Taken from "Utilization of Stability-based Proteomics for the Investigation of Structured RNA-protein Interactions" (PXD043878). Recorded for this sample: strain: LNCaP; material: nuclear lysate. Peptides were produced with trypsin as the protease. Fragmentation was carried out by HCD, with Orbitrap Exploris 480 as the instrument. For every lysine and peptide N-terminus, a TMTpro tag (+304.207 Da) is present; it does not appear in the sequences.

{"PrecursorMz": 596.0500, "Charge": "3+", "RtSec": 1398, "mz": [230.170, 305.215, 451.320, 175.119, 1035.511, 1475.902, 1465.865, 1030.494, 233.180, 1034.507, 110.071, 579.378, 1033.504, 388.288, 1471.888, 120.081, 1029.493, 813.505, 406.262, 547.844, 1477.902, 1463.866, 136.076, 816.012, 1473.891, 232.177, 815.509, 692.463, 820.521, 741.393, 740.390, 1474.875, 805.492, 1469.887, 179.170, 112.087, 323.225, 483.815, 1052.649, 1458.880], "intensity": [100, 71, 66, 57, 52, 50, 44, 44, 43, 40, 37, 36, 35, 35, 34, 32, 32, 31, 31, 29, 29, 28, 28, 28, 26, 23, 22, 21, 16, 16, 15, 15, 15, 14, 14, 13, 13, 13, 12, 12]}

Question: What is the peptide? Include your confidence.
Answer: TKQQLQK (0.99)

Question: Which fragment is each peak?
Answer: 305.215 -> whole tag; 406.262 -> b1; 451.320 -> y1; 483.815 -> b3²⁺; 547.844 -> b4²⁺; 579.378 -> y2; 692.463 -> y3; 820.521 -> y4

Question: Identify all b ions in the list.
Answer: b1, b3 and b4.

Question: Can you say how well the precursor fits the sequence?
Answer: The m/z should be 596.0504 in theory, so the error is -0.7 ppm.

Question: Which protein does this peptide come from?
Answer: 28S rRNA (cytosine(4447)-C(5))-methyltransferase (NOP2, P46087), residues 632 to 638.

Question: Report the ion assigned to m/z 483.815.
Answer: The peak at m/z 483.815 belongs to b3²⁺, i.e. the first 3 residues (TKQ), charge 2+.